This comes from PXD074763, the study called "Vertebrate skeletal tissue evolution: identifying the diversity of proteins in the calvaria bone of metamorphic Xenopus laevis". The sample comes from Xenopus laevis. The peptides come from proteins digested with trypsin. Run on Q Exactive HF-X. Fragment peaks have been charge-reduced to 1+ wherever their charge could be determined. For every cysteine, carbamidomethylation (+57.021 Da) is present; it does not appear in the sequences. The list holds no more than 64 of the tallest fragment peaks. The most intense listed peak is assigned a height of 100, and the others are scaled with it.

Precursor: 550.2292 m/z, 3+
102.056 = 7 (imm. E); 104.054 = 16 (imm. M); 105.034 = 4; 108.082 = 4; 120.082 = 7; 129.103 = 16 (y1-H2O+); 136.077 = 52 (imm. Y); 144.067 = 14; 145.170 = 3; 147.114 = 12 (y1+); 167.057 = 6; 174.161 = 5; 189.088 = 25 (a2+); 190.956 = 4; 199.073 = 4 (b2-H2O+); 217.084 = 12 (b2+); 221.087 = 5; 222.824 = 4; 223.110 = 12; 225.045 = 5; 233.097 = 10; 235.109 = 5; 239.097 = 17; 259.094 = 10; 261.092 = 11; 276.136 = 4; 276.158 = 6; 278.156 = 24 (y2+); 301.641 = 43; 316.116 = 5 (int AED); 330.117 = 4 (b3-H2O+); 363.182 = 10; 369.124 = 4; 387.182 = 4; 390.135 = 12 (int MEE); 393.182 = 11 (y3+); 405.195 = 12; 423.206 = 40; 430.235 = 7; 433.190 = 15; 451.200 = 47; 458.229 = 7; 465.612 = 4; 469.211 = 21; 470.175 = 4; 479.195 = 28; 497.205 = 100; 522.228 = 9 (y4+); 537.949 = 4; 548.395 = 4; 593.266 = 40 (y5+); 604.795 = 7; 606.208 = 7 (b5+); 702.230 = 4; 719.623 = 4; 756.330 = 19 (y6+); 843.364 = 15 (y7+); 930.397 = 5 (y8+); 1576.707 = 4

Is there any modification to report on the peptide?
Negative.

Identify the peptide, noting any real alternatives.
#1 DTMEELSSYAEDMK, 99%

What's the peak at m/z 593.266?
That's y5+ at m/z 593.266, in other words the last 5 residues (AEDMK), charge 1+.